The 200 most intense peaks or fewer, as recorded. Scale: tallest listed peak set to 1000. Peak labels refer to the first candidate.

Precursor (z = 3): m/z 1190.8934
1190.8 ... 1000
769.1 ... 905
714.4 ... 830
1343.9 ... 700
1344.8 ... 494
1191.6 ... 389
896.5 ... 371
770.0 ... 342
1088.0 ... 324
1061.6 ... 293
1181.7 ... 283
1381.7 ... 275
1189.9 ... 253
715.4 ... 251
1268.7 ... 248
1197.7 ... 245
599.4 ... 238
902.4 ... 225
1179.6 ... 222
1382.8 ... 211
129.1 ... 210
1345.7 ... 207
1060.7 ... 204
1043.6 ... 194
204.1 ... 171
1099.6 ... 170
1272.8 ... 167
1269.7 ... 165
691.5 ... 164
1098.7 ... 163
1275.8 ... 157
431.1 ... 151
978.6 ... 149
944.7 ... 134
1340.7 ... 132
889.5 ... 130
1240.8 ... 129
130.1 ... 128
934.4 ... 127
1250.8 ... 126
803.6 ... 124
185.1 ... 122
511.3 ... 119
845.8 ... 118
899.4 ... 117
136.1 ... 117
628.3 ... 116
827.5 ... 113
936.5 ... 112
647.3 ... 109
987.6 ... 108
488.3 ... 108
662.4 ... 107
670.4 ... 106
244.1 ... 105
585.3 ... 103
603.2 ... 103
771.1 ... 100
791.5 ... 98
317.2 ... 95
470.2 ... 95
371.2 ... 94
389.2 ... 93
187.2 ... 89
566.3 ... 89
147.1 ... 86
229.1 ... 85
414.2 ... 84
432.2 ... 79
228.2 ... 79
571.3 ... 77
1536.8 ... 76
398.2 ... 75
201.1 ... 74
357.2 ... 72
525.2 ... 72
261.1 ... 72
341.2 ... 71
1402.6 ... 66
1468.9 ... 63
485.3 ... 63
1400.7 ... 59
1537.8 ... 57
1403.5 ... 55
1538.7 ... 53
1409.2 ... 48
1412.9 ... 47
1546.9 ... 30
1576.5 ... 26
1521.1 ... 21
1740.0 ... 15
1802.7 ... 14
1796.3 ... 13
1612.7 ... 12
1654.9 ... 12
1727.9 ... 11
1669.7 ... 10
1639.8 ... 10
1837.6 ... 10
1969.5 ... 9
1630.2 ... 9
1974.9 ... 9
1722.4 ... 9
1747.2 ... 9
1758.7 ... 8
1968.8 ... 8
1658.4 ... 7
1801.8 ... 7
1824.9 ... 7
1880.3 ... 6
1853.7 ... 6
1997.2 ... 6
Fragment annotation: nothing assigned
Interpretation: unknown
Neutral mass: 3569.658 Da

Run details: Source species: Mus musculus. Conditions of this sample: strain: TX1072 female embryonic stem cell line or derived clone; material: embryonic stem cell nuclear extract; extract: anti-FLAG immunoprecipitation, on-bead digest. Digestion of the proteins employed trypsin. Which instrument and fragmentation? Orbitrap Fusion and HCD. The fragment scans are low resolution (about ±0.5 m/z).